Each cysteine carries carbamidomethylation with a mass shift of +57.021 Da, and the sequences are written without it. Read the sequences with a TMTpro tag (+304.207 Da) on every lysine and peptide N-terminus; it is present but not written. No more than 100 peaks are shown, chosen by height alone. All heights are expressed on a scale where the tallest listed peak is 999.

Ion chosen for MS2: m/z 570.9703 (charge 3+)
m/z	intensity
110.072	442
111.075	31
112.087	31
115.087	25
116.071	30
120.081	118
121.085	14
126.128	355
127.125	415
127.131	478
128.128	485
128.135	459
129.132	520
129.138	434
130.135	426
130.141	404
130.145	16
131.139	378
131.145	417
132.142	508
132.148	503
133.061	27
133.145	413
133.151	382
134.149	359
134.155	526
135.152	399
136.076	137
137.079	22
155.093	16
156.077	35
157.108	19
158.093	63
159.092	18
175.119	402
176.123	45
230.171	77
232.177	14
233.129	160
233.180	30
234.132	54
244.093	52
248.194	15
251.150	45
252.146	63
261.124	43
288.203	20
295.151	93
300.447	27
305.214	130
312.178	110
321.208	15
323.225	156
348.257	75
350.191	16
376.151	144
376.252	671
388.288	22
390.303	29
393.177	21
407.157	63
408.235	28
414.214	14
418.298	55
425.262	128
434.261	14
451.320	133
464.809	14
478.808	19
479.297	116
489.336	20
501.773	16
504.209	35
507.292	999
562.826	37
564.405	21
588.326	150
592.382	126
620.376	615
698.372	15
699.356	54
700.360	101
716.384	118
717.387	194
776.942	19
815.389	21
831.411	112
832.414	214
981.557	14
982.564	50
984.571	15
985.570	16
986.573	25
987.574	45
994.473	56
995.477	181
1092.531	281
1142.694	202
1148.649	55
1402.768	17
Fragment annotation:
  175.12 y1 +R
  312.18 y2 +H
  425.26 y3 +L
  588.33 y4 +Y
  716.38 y5 +Q
  831.41 y6 +D
  994.47 y7 +Y
  376.25 b1 +A
  507.29 b2 +M
  620.38 b3 +L
  157.11 y1-H2O
  158.09 y1-NH3
  295.15 y2-NH3
  408.24 y3-NH3
  699.36 y5-NH3
  348.26 a1
  479.30 a2
  592.38 a3
  233.13 int(PY-CO)
  244.09 int(DQ)
  251.15 int(LH)
  261.12 int(PY)
  376.15 int(PYD)
  407.16 int(YDQ)
  414.21 int(YLH)
  504.21 int(PYDQ)
  110.07 imm. H
  112.09 imm. R-NH3
  136.08 imm. Y
  305.21 tag ion
  126.13 tag reporter
  127.13 tag reporter
  127.13 tag reporter
  128.13 tag reporter
  128.14 tag reporter
  129.13 tag reporter
  129.14 tag reporter
  130.14 tag reporter
  130.14 tag reporter
  130.15 tag reporter
  131.14 tag reporter
  131.15 tag reporter
  132.14 tag reporter
  132.15 tag reporter
  133.15 tag reporter
  133.15 tag reporter
  134.15 tag reporter
  134.16 tag reporter
  135.15 tag reporter
  111.08 imm. H isotope
  137.08 imm. Y isotope
  176.12 y1 isotope
  234.13 int(PY-CO) isotope
Putative IDs:
1) AMLPYDQYLHR, 0.99
Mods: only the fixed ones; Theoretical neutral mass: 1709.8884 Da; Bond coverage: 10 of 10; Taxon: Homo sapiens; Neutral mass: 1709.889 Da; Peptide ends: one end was not made by the enzyme

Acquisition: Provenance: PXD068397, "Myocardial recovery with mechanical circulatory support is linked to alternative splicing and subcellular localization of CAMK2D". The sample material stems from Homo sapiens. The digestion used trypsin. Data acquired on Q Exactive HF-X. Processing: isotope clusters collapsed and converted to charge 1; other peaks left as measured.